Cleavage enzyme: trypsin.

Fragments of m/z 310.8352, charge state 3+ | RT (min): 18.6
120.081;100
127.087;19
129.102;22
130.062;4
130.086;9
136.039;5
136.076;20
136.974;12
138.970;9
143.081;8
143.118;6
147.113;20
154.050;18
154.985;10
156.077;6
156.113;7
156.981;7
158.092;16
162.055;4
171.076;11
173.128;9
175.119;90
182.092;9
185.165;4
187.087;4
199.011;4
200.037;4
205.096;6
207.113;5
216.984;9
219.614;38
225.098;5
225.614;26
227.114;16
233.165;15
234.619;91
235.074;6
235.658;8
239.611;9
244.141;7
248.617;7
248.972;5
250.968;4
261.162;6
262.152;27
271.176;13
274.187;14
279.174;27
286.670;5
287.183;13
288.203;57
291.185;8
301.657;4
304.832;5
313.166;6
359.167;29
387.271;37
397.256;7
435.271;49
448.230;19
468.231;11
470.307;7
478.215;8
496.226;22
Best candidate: SRDHFLR (confident)
Modifications: none
Formula: C40H63N15O11
Calculated monoisotopic mass: 929.4831 Da
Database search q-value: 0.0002
From protein: Uncharacterized protein (PTSG_08603, F2UK56)
Position in protein: 1036-1042
Taxon: Salpingoeca rosetta
Neutral mass: 929.484 Da
Order not fixed by the main ion series: S1-R2
Peak identities:
120.081: immonium F
158.092: y(1)-NH3
175.119: y(1)
227.114: b(2)-NH3
233.165: internal FL-CO
239.611: b(4)-H2O 2+
244.141: b(2)
248.617: b(4) 2+
261.162: internal FL
271.176: y(2)-NH3
286.670: y(4) 2+
288.203: y(2)
304.832: parent-H2O 3+
359.167: b(3)
435.271: y(3)
468.231: a(4)
478.215: b(4)-H2O
496.226: b(4)